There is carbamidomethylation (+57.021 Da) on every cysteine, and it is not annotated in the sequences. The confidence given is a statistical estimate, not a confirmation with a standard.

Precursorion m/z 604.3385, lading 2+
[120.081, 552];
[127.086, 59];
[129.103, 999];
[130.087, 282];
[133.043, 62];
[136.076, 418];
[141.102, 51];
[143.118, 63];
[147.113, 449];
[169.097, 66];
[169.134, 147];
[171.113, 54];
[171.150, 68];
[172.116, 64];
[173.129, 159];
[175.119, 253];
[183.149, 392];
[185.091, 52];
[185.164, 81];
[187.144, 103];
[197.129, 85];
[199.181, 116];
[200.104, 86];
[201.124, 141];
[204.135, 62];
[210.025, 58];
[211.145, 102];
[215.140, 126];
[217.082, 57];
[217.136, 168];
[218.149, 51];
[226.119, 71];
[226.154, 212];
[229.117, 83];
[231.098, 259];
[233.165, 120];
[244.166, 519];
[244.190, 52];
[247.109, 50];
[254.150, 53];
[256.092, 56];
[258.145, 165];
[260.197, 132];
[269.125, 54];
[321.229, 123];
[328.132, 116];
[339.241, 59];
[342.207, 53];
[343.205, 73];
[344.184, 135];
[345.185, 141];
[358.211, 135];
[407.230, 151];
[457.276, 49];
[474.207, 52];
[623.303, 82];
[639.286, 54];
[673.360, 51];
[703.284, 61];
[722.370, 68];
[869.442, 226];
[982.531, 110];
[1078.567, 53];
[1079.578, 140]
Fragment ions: 129.103 [y1-H2O+] | 120.081 [F immonium] | 244.166 [y2+] | 147.113 [y1+] | 136.076 [Y immonium] | 130.087 [y1-NH3+] | 869.442 [y7+] | 226.154 [b2+] | 407.230 [y3+] | 1079.578 [y9+] | 358.211 [int PIF] | 321.229 [b3-H2O+] | 982.531 [y8+] | 623.303 [y5+] | 722.370 [y6+] | 339.241 [b3+] | 673.360 [int PIFVTD]
Sequences that fit:
#1 KPIFVTDYPK (prob. 0.99)
Monoisotopic mass: 1206.6649 Da
Precursor mass error: -2.0 ppm
Intensity explained: 50%
Precursor neutral mass: 1206.662 Da
Peptide ends: one end was not made by the enzyme
Residues whose order the peaks leave open: T6-D7

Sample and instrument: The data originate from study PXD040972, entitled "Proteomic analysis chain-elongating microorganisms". Sample details: organism: Clostridium kluyveri-dominated enrichment culture; material: cell pellet; medium: mineral medium. Enzyme used for proteolysis: trypsin. Spectra from Q Exactive, fragmentation method HCD.